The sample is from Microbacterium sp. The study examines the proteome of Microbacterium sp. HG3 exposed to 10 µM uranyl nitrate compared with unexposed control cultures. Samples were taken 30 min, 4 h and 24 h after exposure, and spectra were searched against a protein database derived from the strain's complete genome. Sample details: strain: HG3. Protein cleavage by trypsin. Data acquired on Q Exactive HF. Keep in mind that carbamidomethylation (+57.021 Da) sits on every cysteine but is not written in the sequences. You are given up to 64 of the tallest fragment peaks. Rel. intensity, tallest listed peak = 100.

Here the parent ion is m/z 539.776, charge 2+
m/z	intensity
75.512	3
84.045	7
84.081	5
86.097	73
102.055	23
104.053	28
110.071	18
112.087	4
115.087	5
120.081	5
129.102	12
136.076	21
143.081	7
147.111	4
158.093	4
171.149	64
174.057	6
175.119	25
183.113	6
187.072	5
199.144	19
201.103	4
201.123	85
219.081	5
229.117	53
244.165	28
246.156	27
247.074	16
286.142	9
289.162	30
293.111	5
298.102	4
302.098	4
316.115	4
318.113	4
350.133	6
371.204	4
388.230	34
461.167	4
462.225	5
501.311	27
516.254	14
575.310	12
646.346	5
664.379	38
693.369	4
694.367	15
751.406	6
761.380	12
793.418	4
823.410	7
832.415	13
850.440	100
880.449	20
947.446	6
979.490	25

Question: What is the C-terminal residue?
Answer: R = arginine.

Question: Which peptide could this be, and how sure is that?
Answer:
- VEGEYLVGGR (prob. 90%)

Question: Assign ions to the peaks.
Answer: E-H2O immonium = 84.045, L/I immonium = 86.097, E immonium = 102.055, R-NH3 immonium = 112.087, Y immonium = 136.076, y1-NH3 = 158.093, y1 = 175.119, internal-EG = 187.072, a2 = 201.123, b2 = 229.117, b3 = 286.142, y3 = 289.162, internal-EY = 293.111, internal-EGE-H2O = 298.102, internal-EGE = 316.115, internal-GEY = 350.133, y4-NH3 = 371.204, y4 = 388.230, y5 = 501.311, y6 = 664.379, y7 = 793.418, y8 = 850.440, y9 = 979.490

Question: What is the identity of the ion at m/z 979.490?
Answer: The identity of the m/z 979.490 peak is y9: the last 9 residues (EGEYLVGGR), charge 1+.

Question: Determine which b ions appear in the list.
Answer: b2 and b3.